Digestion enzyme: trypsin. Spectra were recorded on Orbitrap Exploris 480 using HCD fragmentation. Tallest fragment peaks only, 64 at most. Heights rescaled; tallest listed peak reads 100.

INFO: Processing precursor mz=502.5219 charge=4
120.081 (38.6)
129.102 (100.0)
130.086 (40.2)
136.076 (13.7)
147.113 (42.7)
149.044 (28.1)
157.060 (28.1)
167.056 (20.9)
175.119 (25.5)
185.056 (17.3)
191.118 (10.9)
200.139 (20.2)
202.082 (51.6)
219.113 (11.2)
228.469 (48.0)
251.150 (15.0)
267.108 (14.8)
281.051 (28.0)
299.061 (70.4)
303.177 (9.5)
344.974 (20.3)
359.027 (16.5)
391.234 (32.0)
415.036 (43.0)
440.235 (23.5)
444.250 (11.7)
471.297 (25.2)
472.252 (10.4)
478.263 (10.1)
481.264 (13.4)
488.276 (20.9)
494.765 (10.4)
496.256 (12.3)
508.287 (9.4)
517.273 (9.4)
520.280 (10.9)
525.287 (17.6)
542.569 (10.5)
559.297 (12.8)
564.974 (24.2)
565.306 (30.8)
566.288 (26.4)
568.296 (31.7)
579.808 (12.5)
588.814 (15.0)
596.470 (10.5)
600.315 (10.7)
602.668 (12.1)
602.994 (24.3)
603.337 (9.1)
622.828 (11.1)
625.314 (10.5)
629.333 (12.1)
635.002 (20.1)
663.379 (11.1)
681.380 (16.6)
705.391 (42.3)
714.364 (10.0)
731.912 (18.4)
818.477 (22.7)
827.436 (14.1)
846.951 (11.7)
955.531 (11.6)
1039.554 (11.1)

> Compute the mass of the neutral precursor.
M = (m/z − 1.00728) × 4 = 2006.058 Da.

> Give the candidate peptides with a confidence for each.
{"SNLTEHEKIHIGEKPFK": 0.99}

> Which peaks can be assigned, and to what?
120.081 (imm F); 129.102 (y1-H2O); 130.086 (y1-NH3); 147.113 (y1); 185.056 (b2-NH3); 202.082 (b2); 391.234 (y3); 488.276 (y12+++); 508.287 (internal-HEKI); 564.974 (y14+++); 565.306 (y14+++ M+1); 602.668 (y15+++); 663.379 (y11++); 705.391 (y6); 731.912 (y12++); 818.477 (y7); 846.951 (y14++); 955.531 (y8)

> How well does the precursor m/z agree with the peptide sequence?
The calculated m/z comes out at 502.5219, for an error of 0.0 ppm.

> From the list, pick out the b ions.
b2.

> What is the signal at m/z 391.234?
The signal at m/z 391.234 is annotated y3: the last 3 residues (PFK), charge 1+.

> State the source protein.
Zinc finger protein OZF (ZNF146, Q15072), residues 141 to 157.